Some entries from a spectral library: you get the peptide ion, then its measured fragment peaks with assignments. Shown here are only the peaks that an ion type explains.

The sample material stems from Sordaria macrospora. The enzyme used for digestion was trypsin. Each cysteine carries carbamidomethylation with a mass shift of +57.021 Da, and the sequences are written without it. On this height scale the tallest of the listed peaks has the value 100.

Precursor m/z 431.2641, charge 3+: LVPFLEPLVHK
102.056 (4%) <immonium E>,
110.071 (16%) <immonium H>,
120.081 (22%) <immonium F>,
129.102 (7%) <y(1)-18>,
130.086 (3%) <y(1)-17>,
147.113 (7%) <y(1)>,
185.165 (100%) <a(2)>,
213.160 (28%) <b(2)>,
266.161 (17%) <y(2)-18>,
284.172 (33%) <y(2)>,
297.192 (4%) <y(5)^2>,
358.212 (19%) <int PFL>,
360.547 (4%) <y(9)^3>,
383.241 (27%) <y(3)>,
447.270 (6%) <int PLVH>,
487.255 (26%) <int PFLE>,
540.311 (4%) <y(9)^2>,
584.305 (5%) <int PFLEP>,
593.375 (45%) <y(5)>,
704.407 (6%) <y(6)-18>,
722.419 (9%) <y(6)>,
835.506 (40%) <y(7)>,
982.564 (20%) <y(8)>
Confidence: secure

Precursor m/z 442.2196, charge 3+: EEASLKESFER
102.055 (18%) <a(1)>,
120.081 (19%) <immonium F>,
141.066 (2%) <int AS-18>,
159.077 (8%) <int AS>,
173.129 (19%) <int SL-28>,
175.120 (25%) <y(1)>,
201.124 (5%) <int SL>,
226.119 (2%) <y(3)^2>,
231.097 (9%) <a(2)>,
240.133 (3%) <int KE-18>,
241.082 (30%) <b(2)-18>,
242.187 (8%) <int LK>,
258.145 (2%) <int KE>,
259.093 (3%) <b(2)>,
286.150 (2%) <y(2)-18>,
287.135 (2%) <y(2)-17>,
304.162 (16%) <y(2)>,
312.119 (8%) <b(3)-18>,
371.233 (2%) <int LKE>,
389.692 (10%) <y(6)-17^2>,
398.205 (36%) <y(6)^2>,
399.150 (7%) <b(4)-18>,
445.740 (3%) <y(7)-18^2>,
451.231 (19%) <y(3)>,
454.745 (11%) <y(7)^2>,
458.261 (2%) <int SLKE>,
489.256 (9%) <y(8)-18^2>,
520.252 (2%) <y(4)-18>,
524.775 (9%) <y(9)-18^2>,
533.780 (30%) <y(9)^2>,
538.263 (61%) <y(4)>,
589.293 (7%) <y(10)-18^2>,
598.301 (3%) <y(10)^2>,
649.293 (16%) <y(5)-18>,
667.307 (100%) <y(5)>,
795.405 (46%) <y(6)>,
995.514 (49%) <y(8)>
Confidence: secure

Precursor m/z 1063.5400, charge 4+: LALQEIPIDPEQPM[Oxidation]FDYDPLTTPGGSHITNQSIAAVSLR
298.210 (4%) <b(3)>,
326.171 (14%) <int PID>,
355.161 (19%) <int PEQ>,
371.192 (15%) <int LQE>,
375.234 (9%) <y(3)>,
409.251 (4%) <b(4)-17>,
426.270 (4%) <b(4)>,
442.230 (9%) <int ALQE>,
470.184 (6%) <int DPEQ>,
484.276 (5%) <int LQEI>,
507.190 (9%) <int PM[Oxidation]FD>,
527.321 (4%) <y(5)-18>,
537.299 (3%) <b(5)-18>,
538.287 (11%) <b(5)-17>,
545.339 (4%) <y(5)>,
552.264 (6%) <int PIDPE>,
555.313 (38%) <b(5)>,
616.379 (6%) <y(6)>,
640.402 (9%) <a(6)>,
668.398 (30%) <b(6)>,
680.325 (29%) <int PIDPEQ>,
785.282 (26%) <int PM[Oxidation]FDYD>,
816.491 (6%) <y(8)>,
944.551 (4%) <y(9)>,
955.499 (5%) <y(19)^2>,
993.553 (4%) <b(9)>,
1058.600 (6%) <y(10)>,
1118.079 (4%) <y(22)^2>,
1159.644 (28%) <y(11)>,
1199.601 (3%) <y(23)^2>,
1272.725 (7%) <y(12)>,
1347.691 (7%) <b(12)>,
1452.699 (4%) <y(27)^2>,
1707.915 (94%) <y(17)>,
1808.959 (14%) <y(18)>,
2103.100 (6%) <y(21)-17>,
2120.143 (100%) <y(21)>,
2513.233 (8%) <y(24)>,
2904.371 (40%) <y(27)>
Confidence: secure

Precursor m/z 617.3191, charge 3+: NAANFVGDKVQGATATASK
129.102 (63%) <y(1)-18>,
130.087 (15%) <y(1)-17>,
147.113 (17%) <y(1)>,
158.092 (82%) <a(2)>,
169.060 (11%) <b(2)-17>,
186.088 (100%) <b(2)>,
229.129 (7%) <a(3)>,
234.122 (10%) <int NF-28>,
234.146 (22%) <y(2)>,
240.098 (11%) <b(3)-17>,
244.129 (11%) <int DK>,
257.125 (47%) <b(3)>,
262.119 (20%) <int NF>,
301.151 (9%) <int GDK>,
305.183 (10%) <y(3)>,
333.156 (28%) <int ANF>,
354.141 (6%) <b(4)-17>,
400.220 (16%) <int VGDK>,
406.230 (11%) <y(4)>,
477.271 (6%) <y(5)>,
518.235 (12%) <b(5)>,
578.312 (6%) <y(6)>,
649.352 (7%) <y(7)>,
666.860 (39%) <y(14)^2>,
706.370 (67%) <y(8)>,
731.378 (10%) <y(15)-18^2>,
740.391 (24%) <y(15)^2>,
797.416 (21%) <y(16)^2>,
817.405 (33%) <y(9)-17>,
832.925 (25%) <y(17)^2>,
834.430 (50%) <y(9)>,
933.501 (40%) <y(10)>,
1233.640 (51%) <y(13)>
Confidence: secure